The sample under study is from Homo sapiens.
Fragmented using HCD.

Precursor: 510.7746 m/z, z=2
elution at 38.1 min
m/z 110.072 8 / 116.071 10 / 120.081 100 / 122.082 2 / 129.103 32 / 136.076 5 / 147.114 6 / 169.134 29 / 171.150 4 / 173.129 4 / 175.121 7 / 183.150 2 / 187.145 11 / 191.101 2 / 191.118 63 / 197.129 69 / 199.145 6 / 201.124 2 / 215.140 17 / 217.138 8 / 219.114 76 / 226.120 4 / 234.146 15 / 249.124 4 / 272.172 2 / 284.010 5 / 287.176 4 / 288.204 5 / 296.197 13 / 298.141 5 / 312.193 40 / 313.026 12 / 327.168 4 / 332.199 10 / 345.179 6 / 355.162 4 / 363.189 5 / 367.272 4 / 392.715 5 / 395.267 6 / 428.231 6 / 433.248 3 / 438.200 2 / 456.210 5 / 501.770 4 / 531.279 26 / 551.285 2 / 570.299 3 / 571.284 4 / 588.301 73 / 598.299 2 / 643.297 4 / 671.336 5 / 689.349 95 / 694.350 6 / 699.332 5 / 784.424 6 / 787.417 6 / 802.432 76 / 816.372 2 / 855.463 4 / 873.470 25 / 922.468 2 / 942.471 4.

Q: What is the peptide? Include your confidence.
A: FALTGPAESK [secure, 99%]

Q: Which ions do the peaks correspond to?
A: 120.08 immonium F; 689.35 y7; 802.43 y8; 219.11 b2; 588.30 y6; 197.13 int LT-H2O; 191.12 a2; 129.10 y1-H2O; 531.28 y5; 873.47 y9; 215.14 int LT; 234.15 y2; 187.15 int LT-CO; 332.20 b3; 345.18 y7 2+; 784.42 y8-H2O; 147.11 y1; 428.23 y9-H2O 2+; 363.19 y3; 392.72 y8-H2O 2+; 671.34 y7-H2O; 298.14 int PAE; 355.16 int GPAE; 855.46 y9-H2O; 327.17 int TGPA; 501.77 p-H2O 2+; 226.12 int GPA; 433.25 b4

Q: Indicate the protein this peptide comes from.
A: Guanine nucleotide-binding protein G(z) subunit alpha (GNAZ, P19086), residues 108 to 117.